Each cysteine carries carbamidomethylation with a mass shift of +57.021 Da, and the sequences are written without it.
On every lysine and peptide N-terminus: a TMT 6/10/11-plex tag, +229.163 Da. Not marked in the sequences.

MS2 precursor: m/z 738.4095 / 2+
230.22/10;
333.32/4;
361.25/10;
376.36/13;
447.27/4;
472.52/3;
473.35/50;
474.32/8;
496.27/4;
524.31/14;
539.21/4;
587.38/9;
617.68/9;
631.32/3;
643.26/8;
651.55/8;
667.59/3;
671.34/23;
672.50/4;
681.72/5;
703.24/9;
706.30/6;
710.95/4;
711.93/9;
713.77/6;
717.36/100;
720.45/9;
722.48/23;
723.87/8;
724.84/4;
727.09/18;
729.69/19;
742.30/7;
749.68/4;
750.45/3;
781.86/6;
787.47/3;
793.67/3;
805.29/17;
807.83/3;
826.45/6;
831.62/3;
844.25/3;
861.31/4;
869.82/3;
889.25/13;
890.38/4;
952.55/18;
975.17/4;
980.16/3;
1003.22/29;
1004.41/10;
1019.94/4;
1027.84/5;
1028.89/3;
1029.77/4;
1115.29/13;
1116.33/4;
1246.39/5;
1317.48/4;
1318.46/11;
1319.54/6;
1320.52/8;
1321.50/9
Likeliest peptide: MYFAFNPK (confident)
Theoretical neutral mass: 1474.8048 Da
Intensity explained: 46%
Backbone bonds with an ion: 7 of 7
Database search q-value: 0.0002
From protein: Insulin-like growth factor 1 receptor (IGF1R, P08069)
Protein positions: 446-453
Peak assignments:
ion	m/z
a1	333.32
b1	361.25
y1	376.36
y2	473.35
y2 13C	474.32
a2	496.27
b2	524.31
y3	587.38
a3	643.26
b3	671.34
b3 13C	672.50
y4-NH3	717.36
prec-H2O^2+	729.69
b4	742.30
y5-H2O	787.47
y6	952.55

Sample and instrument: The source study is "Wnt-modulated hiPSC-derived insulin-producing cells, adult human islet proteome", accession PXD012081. Species of origin: Homo sapiens. Recorded for this sample: run type: fraction series; material: hiPSC-derived pancreatic endocrine cells and adult pancreatic islets (mixed in TMT pool); extract: basic pH reversed-phase peptide fraction. Peptides were generated by digestion with trypsin. MS/MS on Orbitrap Fusion, fragmentation by CID. MS2 resolution: low (0.5 m/z tolerance).